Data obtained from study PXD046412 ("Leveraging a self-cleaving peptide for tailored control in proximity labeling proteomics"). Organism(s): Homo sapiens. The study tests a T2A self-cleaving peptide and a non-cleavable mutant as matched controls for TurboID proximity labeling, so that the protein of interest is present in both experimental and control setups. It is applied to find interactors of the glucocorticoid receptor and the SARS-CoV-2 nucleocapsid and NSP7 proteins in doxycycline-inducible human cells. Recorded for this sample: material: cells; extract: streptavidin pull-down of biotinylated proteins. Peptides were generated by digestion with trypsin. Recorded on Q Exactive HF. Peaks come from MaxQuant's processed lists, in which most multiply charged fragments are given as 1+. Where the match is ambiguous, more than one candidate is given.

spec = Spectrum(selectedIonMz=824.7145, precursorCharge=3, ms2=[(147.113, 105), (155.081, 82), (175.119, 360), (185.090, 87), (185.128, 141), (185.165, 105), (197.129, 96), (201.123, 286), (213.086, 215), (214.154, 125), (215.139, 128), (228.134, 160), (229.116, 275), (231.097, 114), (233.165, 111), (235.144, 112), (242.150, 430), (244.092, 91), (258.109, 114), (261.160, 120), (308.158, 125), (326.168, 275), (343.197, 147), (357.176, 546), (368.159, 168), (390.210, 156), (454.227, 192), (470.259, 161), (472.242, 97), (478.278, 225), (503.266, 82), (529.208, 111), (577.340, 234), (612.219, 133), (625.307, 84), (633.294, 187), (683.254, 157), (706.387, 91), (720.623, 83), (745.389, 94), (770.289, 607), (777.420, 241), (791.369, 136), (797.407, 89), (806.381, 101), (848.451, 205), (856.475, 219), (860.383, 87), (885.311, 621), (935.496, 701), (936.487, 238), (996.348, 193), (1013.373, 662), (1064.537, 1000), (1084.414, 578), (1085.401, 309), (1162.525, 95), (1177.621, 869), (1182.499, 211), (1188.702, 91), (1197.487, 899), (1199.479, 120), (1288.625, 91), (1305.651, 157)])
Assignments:
175.119: y1
390.210: y3
612.219: y4
683.254: y5
770.289: y6
885.311: y7
1013.373: y8
1084.414: y9
1197.487: y10
229.116: b2
357.176: b3
470.259: b4
745.389: b6
996.348: y8-NH3
201.123: a2
Possible sequences:
1. VEQLFQVM(+15.99)NGILAQDSAC(+119.00)SQR, fairly high
PTMs: oxidation on M8 and cysteinylation on C18
Calculated mass: 2471.1243 Da
Error: -1.1 ppm
Share of listed intensity explained: 38%
Protein match: DNA-dependent protein kinase catalytic subunit (PRKDC, P78527)
Position in protein: 3764-3784
Organism: Homo sapiens
Observed mass: 2471.122 Da
Order not shown by the fragments: V1-E2, F5-Q6, V7-I11, S19-Q20